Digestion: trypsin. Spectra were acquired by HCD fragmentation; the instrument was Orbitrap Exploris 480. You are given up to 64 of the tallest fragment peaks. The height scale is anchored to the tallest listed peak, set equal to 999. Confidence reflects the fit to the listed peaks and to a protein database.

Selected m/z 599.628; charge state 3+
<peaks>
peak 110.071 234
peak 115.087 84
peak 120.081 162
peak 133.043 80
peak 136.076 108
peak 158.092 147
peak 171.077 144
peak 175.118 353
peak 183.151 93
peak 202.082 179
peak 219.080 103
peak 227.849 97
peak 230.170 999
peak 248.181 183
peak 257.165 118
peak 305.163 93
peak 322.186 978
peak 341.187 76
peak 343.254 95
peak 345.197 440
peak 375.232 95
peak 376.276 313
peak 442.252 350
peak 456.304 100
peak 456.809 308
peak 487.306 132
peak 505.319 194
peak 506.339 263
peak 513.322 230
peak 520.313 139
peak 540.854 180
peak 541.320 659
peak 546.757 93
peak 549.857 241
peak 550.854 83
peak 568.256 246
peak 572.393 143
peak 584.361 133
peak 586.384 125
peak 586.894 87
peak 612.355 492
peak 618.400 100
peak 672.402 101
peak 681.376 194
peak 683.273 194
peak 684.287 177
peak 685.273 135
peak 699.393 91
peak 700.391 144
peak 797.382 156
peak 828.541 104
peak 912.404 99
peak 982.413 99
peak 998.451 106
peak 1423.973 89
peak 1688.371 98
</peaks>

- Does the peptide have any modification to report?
  Yes. Modification entry: a TMT 6/10/11-plex tag on the N-terminus.

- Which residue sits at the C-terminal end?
  That is arginine (R).

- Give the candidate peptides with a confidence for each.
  {"(+229.16)-DPVASTSNLDMDFR": "99%"}

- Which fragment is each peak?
  120.081 = imm(F), 158.092 = y(1)-NH3, 175.118 = y(1), 202.082 = int SN, 230.170 = whole tag, 305.163 = y(2)-NH3, 322.186 = y(2), 345.197 = b(1), 442.252 = b(2), 513.322 = a(3), 541.320 = b(3), 568.256 = y(4), 584.361 = a(4), 612.355 = b(4), 681.376 = b(5)-H2O, 683.273 = y(5), 699.393 = b(5)